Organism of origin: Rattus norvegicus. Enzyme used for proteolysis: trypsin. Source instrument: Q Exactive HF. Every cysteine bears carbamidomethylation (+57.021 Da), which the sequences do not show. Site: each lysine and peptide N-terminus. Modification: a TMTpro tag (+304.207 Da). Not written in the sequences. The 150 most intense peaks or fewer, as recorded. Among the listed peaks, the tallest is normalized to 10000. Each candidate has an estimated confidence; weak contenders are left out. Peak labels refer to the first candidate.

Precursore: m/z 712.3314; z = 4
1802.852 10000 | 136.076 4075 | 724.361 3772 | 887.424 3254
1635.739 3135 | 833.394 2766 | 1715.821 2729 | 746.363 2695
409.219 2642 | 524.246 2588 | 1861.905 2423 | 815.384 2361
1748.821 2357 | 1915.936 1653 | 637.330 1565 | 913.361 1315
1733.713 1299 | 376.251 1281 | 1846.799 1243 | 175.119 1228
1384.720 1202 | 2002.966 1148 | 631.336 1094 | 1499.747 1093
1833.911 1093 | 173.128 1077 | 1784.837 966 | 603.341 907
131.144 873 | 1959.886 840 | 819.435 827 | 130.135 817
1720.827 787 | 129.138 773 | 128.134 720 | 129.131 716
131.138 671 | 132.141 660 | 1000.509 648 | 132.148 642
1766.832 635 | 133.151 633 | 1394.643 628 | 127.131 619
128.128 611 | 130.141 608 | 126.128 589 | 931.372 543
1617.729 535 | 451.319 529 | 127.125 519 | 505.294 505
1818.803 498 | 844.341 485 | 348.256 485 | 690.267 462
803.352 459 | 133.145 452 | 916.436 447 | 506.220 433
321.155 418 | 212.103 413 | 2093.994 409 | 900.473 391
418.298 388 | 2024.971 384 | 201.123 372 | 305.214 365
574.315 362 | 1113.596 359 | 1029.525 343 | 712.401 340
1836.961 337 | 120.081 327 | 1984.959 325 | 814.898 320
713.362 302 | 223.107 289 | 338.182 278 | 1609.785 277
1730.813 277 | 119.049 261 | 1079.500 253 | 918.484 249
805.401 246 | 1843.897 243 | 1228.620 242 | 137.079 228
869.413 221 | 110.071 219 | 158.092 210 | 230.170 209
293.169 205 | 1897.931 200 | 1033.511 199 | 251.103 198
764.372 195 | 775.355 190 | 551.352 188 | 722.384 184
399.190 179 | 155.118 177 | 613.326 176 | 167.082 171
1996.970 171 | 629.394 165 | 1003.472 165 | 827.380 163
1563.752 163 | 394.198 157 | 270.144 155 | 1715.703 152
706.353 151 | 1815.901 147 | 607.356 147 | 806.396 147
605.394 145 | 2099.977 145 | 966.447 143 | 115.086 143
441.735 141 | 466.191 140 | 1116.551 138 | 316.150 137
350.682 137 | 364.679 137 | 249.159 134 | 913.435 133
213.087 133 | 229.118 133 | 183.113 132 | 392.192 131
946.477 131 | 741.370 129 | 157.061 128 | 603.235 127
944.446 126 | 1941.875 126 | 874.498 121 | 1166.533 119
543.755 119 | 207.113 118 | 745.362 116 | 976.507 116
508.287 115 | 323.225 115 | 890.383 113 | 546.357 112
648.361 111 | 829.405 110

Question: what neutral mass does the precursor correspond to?
The calculation (m/z − 1.00728) × 4 returns 2845.296 Da.

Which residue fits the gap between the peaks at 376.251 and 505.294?
The gap equals 129.043 and corresponds to glutamate (E), which has a residue mass of 129.043.

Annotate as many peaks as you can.
175.119: y1 +R, 338.182: y2 +Y, 409.219: y3 +A, 524.246: y4 +D, 637.330: y5 +I, 724.361: y6 +S, 887.424: y7 +Y, 1000.509: y8 +L, 1113.596: y9 +L, 1228.620: y10 +D, 1384.720: y11 +R, 1499.747: y12 +D, 814.898: y13 2+ +E, 1715.821: y14 +S, 1802.852: y15 +S, 1915.936: y16 +L, 2002.966: y17 +S, 376.251: b1 +A, 505.294: b2 +E, 844.341: b5 +S(+79.97)GD, 931.372: b6 +S, 1733.713: b13, 1846.799: b14 +L, 1959.886: b15 +L, 158.092: y1-NH3, 321.155: y2-NH3, 392.192: y3-NH3, 706.353: y6-H2O, 869.413: y7-H2O, 741.370: y12-H2O 2+, 1784.837: y15-H2O, 1897.931: y16-H2O, 1984.959: y17-H2O, 2099.977: y18-H2O, 1079.500: y19-NH3 2+, 574.315: b3-H3PO4, 631.336: b4-H3PO4, 746.363: b5-H3PO4, 833.394: b6-H3PO4, 913.361: b6-H2O, 946.477: b7-H3PO4, 1033.511: b8-H3PO4, 1635.739: b13-H3PO4, 1715.703: b13-H2O, 1748.821: b14-H3PO4, 1861.905: b15-H3PO4, 1941.875: b15-H2O, 2024.971: b16-H3PO4, 348.256: a1, 1818.803: a14, 173.128: int SL-CO, 183.113: int SL-H2O, 201.123: int SL, 223.107: int YS-CO, 229.118: int DL, 251.103: int YS, 316.150: int DSL, 136.076: Imm-Y, 305.214: whole tag, 126.128: tag reporter, 127.125: tag reporter, 127.131: tag reporter, 128.128: tag reporter, 128.134: tag reporter, 129.131: tag reporter, 129.138: tag reporter, 130.135: tag reporter, 130.141: tag reporter, 131.138: tag reporter, 131.144: tag reporter, 132.141: tag reporter, 132.148: tag reporter, 133.145: tag reporter, 133.151: tag reporter, 137.079: Imm-Y M+1

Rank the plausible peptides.
AES(+79.97)GDSLSSEDRDLLYSIDAYR (very high)

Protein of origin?
Anillin, actin binding protein (Anln, A0A8I6AE50), residues 646 to 667 (not unique: other genes encoding it, 2).